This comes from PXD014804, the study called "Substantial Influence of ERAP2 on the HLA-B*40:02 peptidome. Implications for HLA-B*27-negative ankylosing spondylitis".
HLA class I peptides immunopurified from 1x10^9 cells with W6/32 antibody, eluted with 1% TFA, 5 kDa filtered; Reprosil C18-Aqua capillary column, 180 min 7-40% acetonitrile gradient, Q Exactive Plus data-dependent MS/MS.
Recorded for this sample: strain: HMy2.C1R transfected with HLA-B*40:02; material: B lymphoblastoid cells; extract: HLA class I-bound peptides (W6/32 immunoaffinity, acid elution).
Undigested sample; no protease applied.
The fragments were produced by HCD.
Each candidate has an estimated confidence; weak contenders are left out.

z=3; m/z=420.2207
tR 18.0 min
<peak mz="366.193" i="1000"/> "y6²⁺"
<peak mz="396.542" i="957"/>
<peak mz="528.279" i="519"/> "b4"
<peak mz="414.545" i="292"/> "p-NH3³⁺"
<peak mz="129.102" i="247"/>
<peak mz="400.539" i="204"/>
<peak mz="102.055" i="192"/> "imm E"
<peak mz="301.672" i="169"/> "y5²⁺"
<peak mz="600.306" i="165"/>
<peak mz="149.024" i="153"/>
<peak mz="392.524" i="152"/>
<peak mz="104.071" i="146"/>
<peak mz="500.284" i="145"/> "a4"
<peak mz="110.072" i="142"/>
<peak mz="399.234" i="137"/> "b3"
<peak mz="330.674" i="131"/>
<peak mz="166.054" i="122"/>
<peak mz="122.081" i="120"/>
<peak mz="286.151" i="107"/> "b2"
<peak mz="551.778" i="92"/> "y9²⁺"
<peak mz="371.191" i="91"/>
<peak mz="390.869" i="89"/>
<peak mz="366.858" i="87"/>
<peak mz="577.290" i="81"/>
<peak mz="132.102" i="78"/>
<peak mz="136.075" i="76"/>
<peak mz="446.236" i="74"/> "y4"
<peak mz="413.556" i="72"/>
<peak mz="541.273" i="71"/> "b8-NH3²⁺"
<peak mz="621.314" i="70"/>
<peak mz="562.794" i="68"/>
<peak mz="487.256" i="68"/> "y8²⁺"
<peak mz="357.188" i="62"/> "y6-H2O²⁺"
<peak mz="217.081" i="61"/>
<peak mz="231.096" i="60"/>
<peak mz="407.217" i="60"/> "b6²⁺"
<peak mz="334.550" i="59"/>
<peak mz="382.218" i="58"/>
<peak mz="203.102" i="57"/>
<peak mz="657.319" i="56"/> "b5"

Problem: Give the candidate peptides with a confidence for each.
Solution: RELEERERAA (99%)

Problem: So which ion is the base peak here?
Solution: You are looking at y6²⁺ at m/z 366.193, which corresponds to the last 6 residues (ERERAA), charge 2+.

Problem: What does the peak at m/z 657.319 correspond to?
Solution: m/z 657.319 is b5: the first 5 residues (RELEE), charge 1+.

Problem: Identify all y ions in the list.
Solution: y4, y5, y6, y8 and y9.